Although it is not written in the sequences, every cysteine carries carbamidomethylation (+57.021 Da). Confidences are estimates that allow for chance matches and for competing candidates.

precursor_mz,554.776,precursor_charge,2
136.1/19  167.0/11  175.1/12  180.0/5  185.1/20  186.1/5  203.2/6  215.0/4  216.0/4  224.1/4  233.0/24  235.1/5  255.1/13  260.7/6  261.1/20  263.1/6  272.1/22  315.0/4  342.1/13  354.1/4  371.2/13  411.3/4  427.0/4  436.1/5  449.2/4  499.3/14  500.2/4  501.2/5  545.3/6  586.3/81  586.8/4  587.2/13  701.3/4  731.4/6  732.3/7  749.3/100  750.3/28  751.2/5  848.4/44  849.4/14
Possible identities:
1. EMVYSQVPR (prob. 99%)
Chemical formula: C48H77N13O15S | Theoretical neutral mass: 1107.5383 Da | Bonds covered: 7 of 8 | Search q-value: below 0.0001 | From protein: UPF0182 protein Tery_4385 (Tery_4385, Q10WK0) | Position in protein: 399-407 | Organism: Trichodesmium erythraeum
Assigned peaks:
* 175.1 = y(1)
* 272.1 = y(2)
* 371.2 = y(3)
* 499.3 = y(4)
* 586.3 = y(5)
* 749.3 = y(6)
* 848.4 = y(7)
* 261.1 = b(2)
* 255.1 = y(2)-NH3
* 354.1 = y(3)-NH3
* 731.4 = y(6)-H2O
* 732.3 = y(6)-NH3
* 342.1 = b(3)-H2O
* 233.0 = a(2)
* 136.1 = imm Y
* 500.2 = y(4) isotope
* 750.3 = y(6) isotope
* 849.4 = y(7) isotope

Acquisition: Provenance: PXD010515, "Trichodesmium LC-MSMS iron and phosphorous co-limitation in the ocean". Sample from Trichodesmium erythraeum IMS101. Sample details: strain: IMS101. Digestion of the proteins employed trypsin. Analysis was carried out on Orbitrap Fusion. MS2 resolution: low (0.5 m/z tolerance).